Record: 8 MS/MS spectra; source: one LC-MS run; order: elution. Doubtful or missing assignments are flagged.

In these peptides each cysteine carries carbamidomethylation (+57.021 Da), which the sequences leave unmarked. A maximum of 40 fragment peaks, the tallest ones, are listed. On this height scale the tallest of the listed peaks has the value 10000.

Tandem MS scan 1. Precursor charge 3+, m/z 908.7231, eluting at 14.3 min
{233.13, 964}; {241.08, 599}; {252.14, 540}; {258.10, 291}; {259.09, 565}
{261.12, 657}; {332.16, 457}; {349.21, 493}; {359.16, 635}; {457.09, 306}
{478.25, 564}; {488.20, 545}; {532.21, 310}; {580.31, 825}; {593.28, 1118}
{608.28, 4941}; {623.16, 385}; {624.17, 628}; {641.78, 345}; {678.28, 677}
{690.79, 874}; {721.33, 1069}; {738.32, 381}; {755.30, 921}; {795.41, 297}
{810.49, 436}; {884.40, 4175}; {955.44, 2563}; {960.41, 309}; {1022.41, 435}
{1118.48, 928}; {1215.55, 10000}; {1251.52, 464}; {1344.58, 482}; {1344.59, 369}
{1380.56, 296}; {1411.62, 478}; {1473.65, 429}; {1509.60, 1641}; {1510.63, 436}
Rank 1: T(+79.97)PASLQSQETQEEPYAYQDETTK (0.90); else TPAS(+79.97)LQSQETQEEPYAYQDETTK (0.10)
Modified residues: phosphorylation on T1
Chemical formula: C112H171N28O49P
Fragment matches, assuming the first: 233.13 [internal PY-CO]; 241.08 [internal EE-H2O]; 252.14 [b3-H3PO4]; 259.09 [internal EE]; 261.12 [internal PY]; 349.21 [y3]; 359.16 [internal QET]; 478.25 [y4]; 488.20 [internal ETQE]; 580.31 [b6-H3PO4]; 593.28 [y5]; 608.28 [y10++]; 678.28 [b6]; 721.33 [y6]; 795.41 [b8-H3PO4]; 884.40 [y7]; 955.44 [y8]; 1022.41 [b9]; 1118.48 [y9]; 1215.55 [y10]; 1251.52 [b11]; 1344.59 [y11]; 1380.56 [b12]; 1411.62 [b13-H3PO4]; 1473.65 [y12]; 1509.60 [b13]

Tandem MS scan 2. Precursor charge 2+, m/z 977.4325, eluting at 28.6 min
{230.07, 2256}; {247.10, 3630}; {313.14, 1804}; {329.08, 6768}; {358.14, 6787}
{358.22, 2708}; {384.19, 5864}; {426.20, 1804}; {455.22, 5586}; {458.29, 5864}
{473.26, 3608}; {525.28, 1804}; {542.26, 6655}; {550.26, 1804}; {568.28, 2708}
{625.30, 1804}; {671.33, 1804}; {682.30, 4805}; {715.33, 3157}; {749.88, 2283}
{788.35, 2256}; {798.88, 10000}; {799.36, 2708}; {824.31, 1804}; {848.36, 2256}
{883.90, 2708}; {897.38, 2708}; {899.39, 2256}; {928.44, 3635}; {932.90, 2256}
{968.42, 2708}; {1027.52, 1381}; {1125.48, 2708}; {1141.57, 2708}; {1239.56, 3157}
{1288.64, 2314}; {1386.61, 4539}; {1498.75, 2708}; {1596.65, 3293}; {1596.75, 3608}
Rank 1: DGGQPLFNDEQQS(+79.97)PTLK (0.90)
Modified residues: phosphorylation on S13
Chemical formula: C80H125N22O33P
Fragment matches: 230.07 [b3]; 358.14 [b4]; 458.29 [y4]; 550.26 [b6-H2O]; 568.28 [b6]; 625.30 [y5]; 715.33 [b7]; 749.88 [y13-H3PO4++]; 798.88 [y13++]; 928.44 [prec-H3PO4++]; 968.42 [prec-H2O++]; 1027.52 [y9-H3PO4]; 1125.48 [y9]; 1386.61 [y11]; 1498.75 [y13-H3PO4]; 1596.75 [y13]

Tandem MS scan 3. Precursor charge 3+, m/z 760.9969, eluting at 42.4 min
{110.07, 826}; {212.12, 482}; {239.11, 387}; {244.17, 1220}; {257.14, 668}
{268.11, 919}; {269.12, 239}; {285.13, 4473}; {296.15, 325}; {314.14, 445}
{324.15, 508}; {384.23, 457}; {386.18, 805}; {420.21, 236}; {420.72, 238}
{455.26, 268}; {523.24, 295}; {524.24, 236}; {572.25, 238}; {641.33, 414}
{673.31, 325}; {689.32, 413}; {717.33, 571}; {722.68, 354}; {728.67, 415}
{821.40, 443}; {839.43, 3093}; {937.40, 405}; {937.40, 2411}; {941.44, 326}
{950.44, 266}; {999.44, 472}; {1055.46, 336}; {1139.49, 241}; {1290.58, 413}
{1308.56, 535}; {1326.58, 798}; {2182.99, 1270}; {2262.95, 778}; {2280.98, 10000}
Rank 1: FHTHGHHSNSTTPTGEAAS(+79.97)PK (0.99)
Modified residues: phosphorylation on S19
Chemical formula: C93H138N31O35P
Fragment matches: 110.07 [H immonium]; 239.11 [internal HT]; 244.17 [y2]; 257.14 [a2]; 285.13 [b2]; 384.23 [y4-H3PO4]; 386.18 [b3]; 420.21 [y9-H3PO4++]; 455.26 [y5-H3PO4]; 523.24 [b4]; 641.33 [y7-H3PO4]; 717.33 [b6]; 839.43 [y9-H3PO4]; 937.40 [y9]; 1055.46 [b9]; 1139.49 [y11]; 1326.58 [b12-H2O]; 2280.98 [prec]

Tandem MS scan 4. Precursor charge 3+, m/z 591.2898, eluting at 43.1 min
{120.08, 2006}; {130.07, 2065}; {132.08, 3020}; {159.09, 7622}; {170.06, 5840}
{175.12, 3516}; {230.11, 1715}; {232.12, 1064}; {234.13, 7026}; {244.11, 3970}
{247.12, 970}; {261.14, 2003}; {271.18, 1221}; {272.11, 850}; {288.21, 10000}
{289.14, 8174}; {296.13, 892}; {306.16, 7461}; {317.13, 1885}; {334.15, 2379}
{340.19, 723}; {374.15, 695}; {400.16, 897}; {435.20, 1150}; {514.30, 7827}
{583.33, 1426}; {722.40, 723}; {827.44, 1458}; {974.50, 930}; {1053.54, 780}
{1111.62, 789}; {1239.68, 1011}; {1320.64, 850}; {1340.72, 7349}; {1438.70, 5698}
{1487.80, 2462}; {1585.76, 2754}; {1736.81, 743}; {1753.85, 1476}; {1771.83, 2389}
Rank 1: WFTQTASLRS(+79.97)PEIR (0.90)
Modified residues: phosphorylation on S10
Chemical formula: C76H119N22O25P
Fragment matches: 120.08 [F immonium]; 159.09 [W immonium]; 175.12 [y1]; 230.11 [internal TQ]; 271.18 [y2-NH3]; 288.21 [y2]; 306.16 [a2]; 334.15 [b2]; 435.20 [b3]; 514.30 [y4]; 583.33 [y5-H3PO4]; 1111.62 [y10-H3PO4]; 1239.68 [y11-H3PO4]; 1320.64 [y11-NH3]; 1340.72 [y12-H3PO4]; 1438.70 [y12]; 1487.80 [y13-H3PO4]; 1585.76 [y13]

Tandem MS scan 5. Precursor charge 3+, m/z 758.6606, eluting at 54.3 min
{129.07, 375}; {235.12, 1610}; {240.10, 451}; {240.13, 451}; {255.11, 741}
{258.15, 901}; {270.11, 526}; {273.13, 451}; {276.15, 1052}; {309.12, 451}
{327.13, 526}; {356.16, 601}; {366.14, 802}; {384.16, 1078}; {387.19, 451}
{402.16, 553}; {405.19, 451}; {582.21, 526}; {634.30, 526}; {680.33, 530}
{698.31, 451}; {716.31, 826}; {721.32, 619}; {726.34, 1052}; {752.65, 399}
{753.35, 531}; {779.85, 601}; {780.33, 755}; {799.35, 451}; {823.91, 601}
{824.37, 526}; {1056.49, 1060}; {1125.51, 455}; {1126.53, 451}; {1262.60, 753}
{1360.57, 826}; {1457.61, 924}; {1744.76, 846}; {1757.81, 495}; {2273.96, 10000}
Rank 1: AGGSEQSVTPHS(+79.97)PTHSSAAEEK (0.85)
Modified residues: phosphorylation on S12
Chemical formula: C89H141N28O40P
Fragment matches: 129.07 [b2]; 258.15 [y2-H2O]; 276.15 [y2]; 384.16 [b5-H2O]; 387.19 [y3-H2O]; 402.16 [b5]; 634.30 [y6]; 680.33 [y13-H3PO4++]; 698.31 [b8-H2O]; 716.31 [b8]; 752.65 [prec-H2O+++]; 799.35 [b9-H2O]; 823.91 [y16-H3PO4++]; 1056.49 [y10]; 1125.51 [y11-H3PO4]; 1360.57 [y12]; 1457.61 [y13]; 1744.76 [y16]; 2273.96 [prec]

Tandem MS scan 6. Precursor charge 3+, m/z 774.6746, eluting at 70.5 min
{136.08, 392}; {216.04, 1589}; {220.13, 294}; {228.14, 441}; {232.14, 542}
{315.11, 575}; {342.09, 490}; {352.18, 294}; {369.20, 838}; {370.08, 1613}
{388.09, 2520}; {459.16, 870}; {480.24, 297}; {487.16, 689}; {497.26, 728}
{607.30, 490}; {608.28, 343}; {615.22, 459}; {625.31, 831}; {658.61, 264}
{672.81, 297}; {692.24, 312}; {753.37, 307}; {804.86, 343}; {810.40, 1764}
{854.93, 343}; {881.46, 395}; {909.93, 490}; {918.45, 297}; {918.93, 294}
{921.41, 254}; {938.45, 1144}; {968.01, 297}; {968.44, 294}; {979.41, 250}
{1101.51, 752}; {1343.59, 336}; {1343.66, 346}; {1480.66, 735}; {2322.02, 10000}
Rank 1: GSY(+79.97)VQVQHGGQYGAGQQQHGR (0.98)
Modified residues: phosphorylation on Y3
Chemical formula: C94H141N34O34P
Fragment matches: 216.04 [Y(ph) immonium]; 232.14 [y2]; 352.18 [y3-NH3]; 369.20 [y3]; 370.08 [b3-H2O]; 388.09 [b3]; 487.16 [b4]; 497.26 [y4]; 615.22 [b5]; 625.31 [y5]; 753.37 [y6]; 804.86 [y15++]; 810.40 [y7]; 909.93 [y17-NH3++]; 918.45 [y17++]; 938.45 [y9]; 979.41 [b8]; 1101.51 [y10]; 1480.66 [y14]; 2322.02 [prec]

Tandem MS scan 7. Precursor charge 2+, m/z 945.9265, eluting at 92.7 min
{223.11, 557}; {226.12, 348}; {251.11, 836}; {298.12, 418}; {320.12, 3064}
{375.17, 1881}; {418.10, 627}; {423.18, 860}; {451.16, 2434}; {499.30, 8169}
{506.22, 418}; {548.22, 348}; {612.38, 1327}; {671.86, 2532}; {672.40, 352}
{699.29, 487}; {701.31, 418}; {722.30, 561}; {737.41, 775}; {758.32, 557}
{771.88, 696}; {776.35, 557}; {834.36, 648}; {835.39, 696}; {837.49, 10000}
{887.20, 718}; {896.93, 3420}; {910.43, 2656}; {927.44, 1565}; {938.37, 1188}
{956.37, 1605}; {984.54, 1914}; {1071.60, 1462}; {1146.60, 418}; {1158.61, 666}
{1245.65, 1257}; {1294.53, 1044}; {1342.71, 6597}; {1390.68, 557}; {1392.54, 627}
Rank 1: SYS(+79.97)MPSSSFPQLPNIR (0.55); else S(+79.97)YSMPSSSFPQLPNIR (0.45)
Fragment matches, assuming the first: 223.11 [a2]; 226.12 [internal PQ]; 320.12 [b3-H3PO4]; 418.10 [b3]; 451.16 [b4-H3PO4]; 499.30 [y4]; 506.22 [internal PSSSF]; 548.22 [b5-H3PO4]; 612.38 [y5]; 671.86 [y12++]; 722.30 [b7-H3PO4]; 771.88 [y14-H3PO4++]; 837.49 [y7]; 896.93 [prec-H3PO4++]; 956.37 [b9-H3PO4]; 984.54 [y8]; 1071.60 [y9]; 1158.61 [y10]; 1245.65 [y11]; 1342.71 [y12]; 1392.54 [b12]

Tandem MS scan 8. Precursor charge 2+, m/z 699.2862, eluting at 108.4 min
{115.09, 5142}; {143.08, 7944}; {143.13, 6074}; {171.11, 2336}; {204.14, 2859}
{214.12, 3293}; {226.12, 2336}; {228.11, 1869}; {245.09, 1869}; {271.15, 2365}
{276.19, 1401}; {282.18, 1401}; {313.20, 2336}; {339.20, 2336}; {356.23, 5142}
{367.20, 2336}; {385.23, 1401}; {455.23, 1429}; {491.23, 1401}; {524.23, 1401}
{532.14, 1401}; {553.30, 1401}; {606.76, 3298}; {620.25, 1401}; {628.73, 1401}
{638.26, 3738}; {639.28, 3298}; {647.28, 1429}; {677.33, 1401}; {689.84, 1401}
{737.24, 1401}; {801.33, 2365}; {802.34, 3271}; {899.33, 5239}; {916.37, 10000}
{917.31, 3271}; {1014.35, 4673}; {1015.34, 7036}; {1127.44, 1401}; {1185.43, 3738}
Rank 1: AAAGIDYDS(+79.97)SYGK (0.35); else AAAGIDY(+79.97)DSSYGK (0.30); else AAAGIDYDSS(+79.97)YGK (0.25)
Fragment matches, assuming the first: 143.08 [b2]; 204.14 [y2]; 214.12 [b3]; 271.15 [b4]; 367.20 [y3]; 899.33 [y7]; 916.37 [y8-H3PO4]; 1014.35 [y8]; 1127.44 [y9]

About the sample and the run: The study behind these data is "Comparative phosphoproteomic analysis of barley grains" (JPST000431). The study asks how abscisic acid signalling through protein phosphorylation changes during after-ripening, when barley seed dormancy is lost. Phosphoproteomes of embryos from barley grains were compared. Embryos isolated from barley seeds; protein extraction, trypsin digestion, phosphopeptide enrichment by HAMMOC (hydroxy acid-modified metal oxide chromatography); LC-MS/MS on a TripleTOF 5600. Sample details: organism: Hordeum vulgare; material: seed embryo; extract: phosphopeptide enrichment (HAMMOC). Digestion: trypsin. Acquired on TripleTOF 5600.